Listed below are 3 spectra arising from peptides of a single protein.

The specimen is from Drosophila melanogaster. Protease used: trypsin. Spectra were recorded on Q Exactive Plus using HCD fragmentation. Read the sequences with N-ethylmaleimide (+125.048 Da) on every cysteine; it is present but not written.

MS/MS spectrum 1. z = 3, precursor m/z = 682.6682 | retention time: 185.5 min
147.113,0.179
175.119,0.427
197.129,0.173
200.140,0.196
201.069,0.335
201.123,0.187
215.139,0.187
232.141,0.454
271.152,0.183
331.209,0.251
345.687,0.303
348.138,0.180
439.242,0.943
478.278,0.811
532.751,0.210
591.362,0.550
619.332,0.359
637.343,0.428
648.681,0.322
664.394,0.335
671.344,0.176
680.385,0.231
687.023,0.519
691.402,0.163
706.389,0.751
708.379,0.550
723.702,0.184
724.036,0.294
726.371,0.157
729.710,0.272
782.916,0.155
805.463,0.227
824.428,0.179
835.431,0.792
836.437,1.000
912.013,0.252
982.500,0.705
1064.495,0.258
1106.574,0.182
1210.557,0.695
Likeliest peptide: RNPAPTAQCFEDIFVGR (very strong, 99%)
What each peak is: 175.119 y1+, 232.141 y2+, 331.209 y3+, 478.278 y4+, 591.362 y5+, 706.389 y6+, 835.431 y7+, 982.500 y8+, 1210.557 y9+, 271.152 b2+, 439.242 b4+, 637.343 b6+, 708.379 b7+, 836.437 b8+, 1064.495 b9+, 532.751 b9++, 619.332 b6-H2O+, 345.687 b7-H2O++, 680.385 a7+

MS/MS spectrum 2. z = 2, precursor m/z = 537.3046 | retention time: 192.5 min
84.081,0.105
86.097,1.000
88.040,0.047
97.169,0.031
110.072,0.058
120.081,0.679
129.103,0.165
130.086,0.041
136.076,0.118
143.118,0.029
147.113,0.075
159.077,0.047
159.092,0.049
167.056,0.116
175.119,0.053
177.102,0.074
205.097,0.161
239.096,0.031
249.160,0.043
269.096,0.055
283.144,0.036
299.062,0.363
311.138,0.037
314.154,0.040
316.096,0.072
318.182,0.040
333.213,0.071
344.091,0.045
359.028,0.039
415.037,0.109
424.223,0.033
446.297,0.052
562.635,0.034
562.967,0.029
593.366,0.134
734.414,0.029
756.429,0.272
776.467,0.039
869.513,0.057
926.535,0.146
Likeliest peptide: FGIYFLSVK (very strong, 99%)
What each peak is: 147.113 y1+, 333.213 y3+, 446.297 y4+, 593.366 y5+, 756.429 y6+, 869.513 y7+, 926.535 y8+, 205.097 b2+, 318.182 b3+, 129.103 y1-H2O+, 130.086 y1-NH3+, 177.102 a2+, 283.144 internal YF-CO, 311.138 internal YF, 424.223 internal IYF, 84.081 Imm-K-NH3, 86.097 Imm-L/I, 120.081 Imm-F, 136.076 Imm-Y

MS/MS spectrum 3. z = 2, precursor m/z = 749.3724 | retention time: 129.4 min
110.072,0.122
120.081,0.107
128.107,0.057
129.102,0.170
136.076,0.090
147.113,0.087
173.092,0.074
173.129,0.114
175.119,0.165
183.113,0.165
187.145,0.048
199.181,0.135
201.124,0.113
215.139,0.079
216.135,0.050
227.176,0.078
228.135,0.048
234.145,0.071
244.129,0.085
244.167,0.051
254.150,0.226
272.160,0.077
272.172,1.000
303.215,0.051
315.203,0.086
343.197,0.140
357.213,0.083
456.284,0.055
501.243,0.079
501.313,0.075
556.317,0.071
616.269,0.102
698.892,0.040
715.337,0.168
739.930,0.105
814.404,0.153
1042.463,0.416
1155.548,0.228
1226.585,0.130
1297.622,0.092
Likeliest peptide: VTAALCVVDNDPR (very strong, 99%)
What each peak is: 175.119 y1+, 272.172 y2+, 501.243 y4+, 616.269 y5+, 715.337 y6+, 814.404 y7+, 1042.463 y8+, 1155.548 y9+, 1297.622 y11+, 201.124 b2+, 272.160 b3+, 343.197 b4+, 456.284 b5+, 1226.585 b11+, 183.113 b2-H2O+, 254.150 b3-H2O+, 173.129 a2+, 244.167 a3+, 315.203 a4+, 173.092 internal TA, 244.129 internal TAA, 357.213 internal TAAL

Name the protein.
Intermembrane lipid transfer protein Vps13 (Vps13, A1Z713).